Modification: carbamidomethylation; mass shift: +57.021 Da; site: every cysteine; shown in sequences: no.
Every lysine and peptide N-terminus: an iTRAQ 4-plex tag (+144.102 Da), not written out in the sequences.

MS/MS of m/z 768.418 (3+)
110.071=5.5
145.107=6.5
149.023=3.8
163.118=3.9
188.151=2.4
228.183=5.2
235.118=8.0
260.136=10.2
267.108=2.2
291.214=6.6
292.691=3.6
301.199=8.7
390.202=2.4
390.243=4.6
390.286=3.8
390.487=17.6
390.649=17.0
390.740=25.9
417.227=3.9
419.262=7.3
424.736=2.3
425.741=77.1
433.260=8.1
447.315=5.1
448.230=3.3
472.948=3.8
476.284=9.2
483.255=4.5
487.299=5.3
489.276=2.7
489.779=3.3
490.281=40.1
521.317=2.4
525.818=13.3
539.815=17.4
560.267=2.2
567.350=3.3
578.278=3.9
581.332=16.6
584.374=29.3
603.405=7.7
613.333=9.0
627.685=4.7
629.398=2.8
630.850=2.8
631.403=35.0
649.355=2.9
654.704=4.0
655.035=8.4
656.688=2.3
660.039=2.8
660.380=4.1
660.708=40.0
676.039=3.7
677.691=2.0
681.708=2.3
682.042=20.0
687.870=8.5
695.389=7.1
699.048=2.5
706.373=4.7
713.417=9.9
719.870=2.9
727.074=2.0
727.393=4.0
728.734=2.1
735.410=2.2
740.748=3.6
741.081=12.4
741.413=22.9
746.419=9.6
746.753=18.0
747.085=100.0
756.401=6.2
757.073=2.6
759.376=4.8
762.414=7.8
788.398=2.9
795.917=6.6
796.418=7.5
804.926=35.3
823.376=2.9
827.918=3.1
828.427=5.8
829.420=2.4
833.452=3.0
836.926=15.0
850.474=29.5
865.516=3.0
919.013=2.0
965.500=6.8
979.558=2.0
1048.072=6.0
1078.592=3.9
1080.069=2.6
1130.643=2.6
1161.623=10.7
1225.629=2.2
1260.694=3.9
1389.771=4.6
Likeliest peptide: DVKPHNVM[Oxidation]IDHEHRK, probability 99%
Calculated mass: 2302.2330 Da | Matched intensity: 61% | Backbone bonds with an ion: 13 of 14
Ion assignments: 110.071 = imm H; 145.107 = whole tag; 260.136 = b1+; 291.214 = y1+; 292.691 = y3++; 417.227 = y5-NH3++; 425.741 = y5++; 433.260 = b5++; 447.315 = y2+; 448.230 = int PHNV; 483.255 = y6++; 490.281 = b6++; 539.815 = b7++; 560.267 = int HEHR; 567.350 = y3-NH3+; 584.374 = y3+; 603.405 = a3+; 613.333 = b8++; 631.403 = b3+; 682.042 = y14+++; 687.870 = y10-CH4SO++; 713.417 = y4+; 719.870 = y10++; 727.393 = b10++; 747.085 = p-CH4SO+++; 756.401 = y11-CH4SO++; 762.414 = p-H2O+++; 788.398 = y11++; 795.917 = b11++; 796.418 = b11++ 13C; 804.926 = y12-CH4SO++; 827.918 = y12-H2O++; 828.427 = y12-H2O++ 13C; 833.452 = y5-NH3+; 836.926 = y12++; 850.474 = y5+; 865.516 = b5+; 965.500 = y6+; 979.558 = b6+; 1078.592 = y7+; 1161.623 = y8-CH4SO+; 1225.629 = y8+; 1260.694 = y9-CH4SO+; 1389.771 = b10-CH4SO+

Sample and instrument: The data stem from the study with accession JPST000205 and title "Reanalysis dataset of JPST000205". Derived from Homo sapiens. The sample: strain: HCT116; material: cells; health: colorectal cancer; itraq mix: metastatic clone (116, 117) vs non-metastatic parent clone (114, 115). The peptides come from proteins digested with trypsin. Mass spectrometer used: LTQ Orbitrap Velos.